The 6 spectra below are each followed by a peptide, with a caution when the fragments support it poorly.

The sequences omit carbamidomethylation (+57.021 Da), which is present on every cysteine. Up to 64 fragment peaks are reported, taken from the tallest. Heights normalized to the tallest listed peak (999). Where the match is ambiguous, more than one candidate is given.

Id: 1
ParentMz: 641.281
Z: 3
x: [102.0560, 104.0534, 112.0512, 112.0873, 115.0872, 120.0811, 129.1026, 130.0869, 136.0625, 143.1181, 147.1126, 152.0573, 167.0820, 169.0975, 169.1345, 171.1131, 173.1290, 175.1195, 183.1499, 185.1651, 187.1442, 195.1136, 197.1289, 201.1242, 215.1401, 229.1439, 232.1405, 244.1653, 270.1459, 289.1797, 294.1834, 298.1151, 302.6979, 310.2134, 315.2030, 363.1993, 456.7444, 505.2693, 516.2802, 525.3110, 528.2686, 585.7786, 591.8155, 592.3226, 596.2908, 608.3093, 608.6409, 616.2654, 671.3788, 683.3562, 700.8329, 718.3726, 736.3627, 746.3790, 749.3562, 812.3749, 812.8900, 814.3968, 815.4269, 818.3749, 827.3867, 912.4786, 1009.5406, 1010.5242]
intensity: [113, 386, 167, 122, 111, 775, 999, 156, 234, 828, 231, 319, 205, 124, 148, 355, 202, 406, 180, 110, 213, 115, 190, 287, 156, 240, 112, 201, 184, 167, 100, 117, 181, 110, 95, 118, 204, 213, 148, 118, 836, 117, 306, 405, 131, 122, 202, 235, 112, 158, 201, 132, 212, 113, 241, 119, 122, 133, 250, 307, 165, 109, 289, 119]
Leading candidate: AVSS(ph)PTEDYRPFESTR [0.80]; else AVS(ph)SPTEDYRPFESTR [0.15]
The peaks do not settle the modification site.
Annotation (best match): 175.12: y1, 363.20: y3, 736.36: y6, 528.27: y8^2, 585.78: y9^2, 700.83: y11^2, 749.36: y12^2, 171.11: b2, 827.39: y14-H3PO4^2, 143.12: a2, 102.06: E immonium, 112.09: R-NH3 immonium, 120.08: F immonium

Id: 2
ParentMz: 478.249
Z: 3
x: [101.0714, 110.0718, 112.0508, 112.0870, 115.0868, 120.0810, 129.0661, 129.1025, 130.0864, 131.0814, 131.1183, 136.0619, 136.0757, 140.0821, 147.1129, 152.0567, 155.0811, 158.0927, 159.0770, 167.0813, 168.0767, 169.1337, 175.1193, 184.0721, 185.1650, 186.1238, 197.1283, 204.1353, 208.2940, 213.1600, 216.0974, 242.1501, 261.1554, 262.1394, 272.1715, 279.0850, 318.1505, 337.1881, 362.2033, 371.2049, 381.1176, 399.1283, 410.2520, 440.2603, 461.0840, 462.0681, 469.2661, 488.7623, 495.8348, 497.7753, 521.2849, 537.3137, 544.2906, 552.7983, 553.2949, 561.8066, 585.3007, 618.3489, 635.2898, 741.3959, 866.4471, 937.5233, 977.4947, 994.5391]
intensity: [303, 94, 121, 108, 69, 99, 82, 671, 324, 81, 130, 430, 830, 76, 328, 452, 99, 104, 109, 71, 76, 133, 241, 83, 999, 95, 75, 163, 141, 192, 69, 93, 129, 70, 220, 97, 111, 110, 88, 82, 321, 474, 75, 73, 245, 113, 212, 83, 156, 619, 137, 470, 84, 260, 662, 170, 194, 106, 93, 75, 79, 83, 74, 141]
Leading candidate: VLQGPVRPGS(ph)TGGK [0.95]; else VLQGPVRPGST(ph)GGK [0.05]
The peaks do not settle the modification site.
Mods: phosphorylation on S10 | Theoretical neutral mass: 1431.7235 Da
Annotation (best match): 147.11: y1, 204.14: y2, 261.16: y3, 131.08: y3^2, 362.20: y4, 213.16: b2, 129.10: y1-H2O, 130.09: y1-NH3, 186.12: y2-H2O, 585.30: y7-H3PO4, 741.40: y8-H3PO4, 371.20: y8-H3PO4^2, 937.52: y10-H3PO4, 469.27: y10-H3PO4^2, 994.54: y11-H3PO4, 497.78: y11-H3PO4^2, 561.81: y12-H3PO4^2, 618.35: y13-H3PO4^2, 185.17: a2, 216.10: internal TGG, 410.25: internal GPVR, 101.07: Q immonium, 112.09: R-NH3 immonium

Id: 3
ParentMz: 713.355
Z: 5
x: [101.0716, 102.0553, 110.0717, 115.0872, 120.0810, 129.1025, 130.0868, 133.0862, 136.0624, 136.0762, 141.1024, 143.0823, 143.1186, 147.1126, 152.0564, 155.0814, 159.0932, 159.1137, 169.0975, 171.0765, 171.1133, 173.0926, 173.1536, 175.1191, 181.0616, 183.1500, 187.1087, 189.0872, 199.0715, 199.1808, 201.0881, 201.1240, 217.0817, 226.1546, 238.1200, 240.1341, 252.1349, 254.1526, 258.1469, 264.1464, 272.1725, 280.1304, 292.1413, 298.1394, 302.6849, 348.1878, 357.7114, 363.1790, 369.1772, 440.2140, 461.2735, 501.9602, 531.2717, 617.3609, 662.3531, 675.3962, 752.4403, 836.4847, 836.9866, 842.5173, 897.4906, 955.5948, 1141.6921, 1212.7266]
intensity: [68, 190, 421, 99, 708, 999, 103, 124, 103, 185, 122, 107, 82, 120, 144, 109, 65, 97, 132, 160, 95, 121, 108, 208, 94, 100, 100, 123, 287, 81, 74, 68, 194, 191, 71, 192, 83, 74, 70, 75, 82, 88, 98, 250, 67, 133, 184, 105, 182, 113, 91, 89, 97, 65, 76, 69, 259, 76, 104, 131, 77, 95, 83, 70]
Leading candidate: no peptide assigned

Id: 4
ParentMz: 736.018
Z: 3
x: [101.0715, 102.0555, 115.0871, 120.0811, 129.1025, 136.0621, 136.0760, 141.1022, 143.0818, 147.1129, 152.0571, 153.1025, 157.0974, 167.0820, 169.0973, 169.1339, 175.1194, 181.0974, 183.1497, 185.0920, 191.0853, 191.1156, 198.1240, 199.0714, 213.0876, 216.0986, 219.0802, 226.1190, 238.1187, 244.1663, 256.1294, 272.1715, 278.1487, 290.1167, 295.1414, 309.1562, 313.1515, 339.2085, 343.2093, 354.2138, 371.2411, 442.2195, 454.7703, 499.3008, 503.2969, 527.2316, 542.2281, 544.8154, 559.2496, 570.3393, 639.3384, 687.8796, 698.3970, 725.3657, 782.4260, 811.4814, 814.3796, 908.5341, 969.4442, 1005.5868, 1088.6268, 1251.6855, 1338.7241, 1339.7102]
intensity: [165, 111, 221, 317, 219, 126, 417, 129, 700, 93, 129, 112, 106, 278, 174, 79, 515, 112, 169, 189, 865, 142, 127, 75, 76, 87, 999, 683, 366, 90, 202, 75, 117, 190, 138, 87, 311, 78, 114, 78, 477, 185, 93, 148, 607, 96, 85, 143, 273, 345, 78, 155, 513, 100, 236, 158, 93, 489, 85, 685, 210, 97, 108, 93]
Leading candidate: SMAPSAPQSYT(ph)PPIQAQPVR [0.95]
Mods: phosphorylation on T11 | Theoretical neutral mass: 2205.0290 Da
Annotation: 175.12: y1, 371.24: y3, 499.30: y4, 570.34: y5, 698.40: y6, 811.48: y7, 908.53: y8, 454.77: y8^2, 1005.59: y9, 503.30: y9^2, 219.08: b2, 290.12: b3, 354.21: y3-NH3, 1088.63: y10-H3PO4, 544.82: y10-H3PO4^2, 1251.69: y11-H3PO4, 1338.72: y12-H3PO4, 782.43: y14-H3PO4^2, 527.23: b6-H2O, 191.09: a2, 141.10: internal AP-CO, 157.10: internal PS-CO, 167.08: internal PS-H2O, 169.10: internal AP, 185.09: internal PS, 198.12: internal PQ-CO, 216.10: internal QS, 226.12: internal PQ, 238.12: internal APS-H2O, 256.13: internal APS, 295.14: internal PQS-H2O, 313.15: internal PQS, 339.21: internal PIQ, 101.07: Q immonium, 136.08: Y immonium, 1339.71: y12-H3PO4 isotope

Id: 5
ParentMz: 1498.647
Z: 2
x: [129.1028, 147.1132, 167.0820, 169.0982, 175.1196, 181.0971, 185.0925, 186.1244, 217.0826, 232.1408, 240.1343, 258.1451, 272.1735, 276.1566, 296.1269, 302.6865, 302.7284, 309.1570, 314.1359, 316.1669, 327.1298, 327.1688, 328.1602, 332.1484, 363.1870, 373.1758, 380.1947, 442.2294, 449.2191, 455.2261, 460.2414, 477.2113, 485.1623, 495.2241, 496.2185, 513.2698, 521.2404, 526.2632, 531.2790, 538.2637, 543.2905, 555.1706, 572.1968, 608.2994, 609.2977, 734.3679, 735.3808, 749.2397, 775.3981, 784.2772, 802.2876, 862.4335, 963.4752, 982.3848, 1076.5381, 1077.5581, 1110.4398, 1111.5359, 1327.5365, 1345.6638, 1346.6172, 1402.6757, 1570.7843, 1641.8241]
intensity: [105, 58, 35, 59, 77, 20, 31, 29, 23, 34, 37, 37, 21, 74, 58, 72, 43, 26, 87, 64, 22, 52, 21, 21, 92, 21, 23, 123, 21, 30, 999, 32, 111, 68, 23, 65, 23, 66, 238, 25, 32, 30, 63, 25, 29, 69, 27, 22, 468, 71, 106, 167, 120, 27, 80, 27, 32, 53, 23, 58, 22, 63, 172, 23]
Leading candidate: no confident match

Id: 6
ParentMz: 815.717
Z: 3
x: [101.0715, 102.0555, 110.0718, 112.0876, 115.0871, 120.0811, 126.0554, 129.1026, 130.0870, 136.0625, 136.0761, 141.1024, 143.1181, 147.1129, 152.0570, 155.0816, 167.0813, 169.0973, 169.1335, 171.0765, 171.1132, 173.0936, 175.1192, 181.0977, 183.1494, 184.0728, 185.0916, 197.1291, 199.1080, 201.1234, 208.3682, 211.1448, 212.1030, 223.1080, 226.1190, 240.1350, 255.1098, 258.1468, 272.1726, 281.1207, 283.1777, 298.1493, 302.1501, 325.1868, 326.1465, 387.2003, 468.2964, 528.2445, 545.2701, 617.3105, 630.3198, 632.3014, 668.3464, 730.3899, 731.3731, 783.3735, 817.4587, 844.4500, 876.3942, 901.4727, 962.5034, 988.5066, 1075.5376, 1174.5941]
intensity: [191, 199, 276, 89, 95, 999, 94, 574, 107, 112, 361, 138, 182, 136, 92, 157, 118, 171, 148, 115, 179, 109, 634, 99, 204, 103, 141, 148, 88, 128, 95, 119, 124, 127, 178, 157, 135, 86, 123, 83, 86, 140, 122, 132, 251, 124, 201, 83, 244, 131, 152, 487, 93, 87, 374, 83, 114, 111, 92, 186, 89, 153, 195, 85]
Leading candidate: GLSNDNS(ph)LFATAVSSGLVSPSGER [0.65]; else GLSNDNSLFAT(ph)AVSSGLVSPSGER [0.25]; else GLS(ph)NDNSLFATAVSSGLVSPSGER [0.05]
The peaks do not settle the modification site.
Annotation (best match): 175.12: y1, 181.10: y3^2, 545.27: y5, 632.30: y6, 731.37: y7, 844.45: y8, 901.47: y9, 988.51: y10, 1075.54: y11, 1174.59: y12, 171.11: b2, 258.15: b3, 528.24: y5-NH3, 240.14: b3-H2O, 783.37: b8-H3PO4, 143.12: a2, 102.06: E immonium, 112.09: R-NH3 immonium, 120.08: F immonium

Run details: The biological material was derived from Neurospora crassa. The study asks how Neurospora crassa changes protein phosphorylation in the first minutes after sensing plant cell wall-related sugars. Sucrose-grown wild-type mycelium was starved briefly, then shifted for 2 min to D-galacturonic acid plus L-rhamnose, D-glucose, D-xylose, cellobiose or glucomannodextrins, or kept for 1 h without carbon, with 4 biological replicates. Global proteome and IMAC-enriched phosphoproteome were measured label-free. Mycelia lysed, reduced, alkylated, trypsin digested, C18 desalted; 200 µg peptides enriched for phosphopeptides by Fe3+-NTA IMAC; label-free LC-MS/MS on Q Exactive (HF) for global and phospho-proteome.